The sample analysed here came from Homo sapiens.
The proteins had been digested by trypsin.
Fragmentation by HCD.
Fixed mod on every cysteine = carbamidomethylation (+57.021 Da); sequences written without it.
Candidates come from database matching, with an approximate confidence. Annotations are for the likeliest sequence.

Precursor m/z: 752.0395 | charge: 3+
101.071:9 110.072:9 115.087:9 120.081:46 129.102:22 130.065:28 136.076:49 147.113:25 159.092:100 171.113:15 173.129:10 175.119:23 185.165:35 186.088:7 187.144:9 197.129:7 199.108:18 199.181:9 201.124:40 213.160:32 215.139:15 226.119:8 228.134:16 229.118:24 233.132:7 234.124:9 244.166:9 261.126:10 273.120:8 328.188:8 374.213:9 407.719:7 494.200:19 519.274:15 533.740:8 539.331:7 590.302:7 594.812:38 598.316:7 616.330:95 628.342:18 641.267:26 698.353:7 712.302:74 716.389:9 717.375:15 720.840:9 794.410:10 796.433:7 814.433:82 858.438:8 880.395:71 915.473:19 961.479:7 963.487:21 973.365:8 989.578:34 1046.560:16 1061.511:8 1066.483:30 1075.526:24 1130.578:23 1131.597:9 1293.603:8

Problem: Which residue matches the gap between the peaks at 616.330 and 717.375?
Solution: Between the peaks lies a gap of 101.045, matching threonine (T), for which the residue mass is 101.048.

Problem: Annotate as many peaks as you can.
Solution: 147.113 y1 +K; 519.274 y5; 616.330 y6 +P; 717.375 y7 +T; 814.433 y8 +P; 407.719 y8++; 1075.526 y10 +NF; 594.812 y11++ +L; 494.200 b4; 641.267 b5 +F; 712.302 b6 +A; 880.395 b8 +PA; 1066.483 b9 +W; 533.740 b9++; 1293.603 b11 +LN; 720.840 b12++ +F; 129.102 y1-H2O; 159.092 y3-H2O++; 598.316 y6-H2O; 796.433 y8-H2O; 171.113 internal PT-CO; 199.108 internal PT; 228.134 internal LN; 101.071 Q immonium; 110.072 H immonium; 120.081 F immonium

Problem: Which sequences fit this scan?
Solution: {"[+42.0106]-AQHDFAPAWLNFPTPPSSTK": "99%"}

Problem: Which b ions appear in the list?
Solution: b4, b5, b6, b8, b9, b11 and b12.